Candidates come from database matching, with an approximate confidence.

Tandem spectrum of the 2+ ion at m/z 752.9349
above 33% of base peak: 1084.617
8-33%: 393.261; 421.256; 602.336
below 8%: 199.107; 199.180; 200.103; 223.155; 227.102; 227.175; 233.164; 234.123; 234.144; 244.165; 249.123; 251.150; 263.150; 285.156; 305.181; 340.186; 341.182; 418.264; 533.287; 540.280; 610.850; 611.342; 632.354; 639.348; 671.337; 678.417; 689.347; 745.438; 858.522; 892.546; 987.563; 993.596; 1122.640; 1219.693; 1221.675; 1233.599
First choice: GILHPEIIVMQVR
Est. probability: 0.99
Close rivals: none found
Modifications: none | Molecular formula: C68H117N19O17S | Theoretical neutral mass: 1503.8596 Da | Precursor mass error: -2.9 ppm | Bond coverage: 7 of 12 | From protein: Pyruvate, phosphate dikinase (ppd, Q8KBV0) | Residues: 714-726 | Organism: Chlorobaculum tepidum | Peptide ends: one end was not made by the enzyme | Order not shown by the fragments: G1-L3, M10-R13
Matched peaks:
533.287,y4
632.354,y5
745.438,y6
858.522,y7
987.563,y8
1084.617,y9
1221.675,y10
611.342,y10++
421.256,b4
602.336,y10-H2O++
393.261,a4
199.107,int(PE-CO)
199.180,int(IL-CO)
223.155,int(LH-CO)
227.102,int(PE)
227.175,int(IL)
251.150,int(LH)
340.186,int(PEI)

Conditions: Derived from Chlorobaculum tepidum TLS. Sample details: material: whole cell lysate; time: 20 hours post incubation. Digested with trypsin. Fragmentation was done with HCD.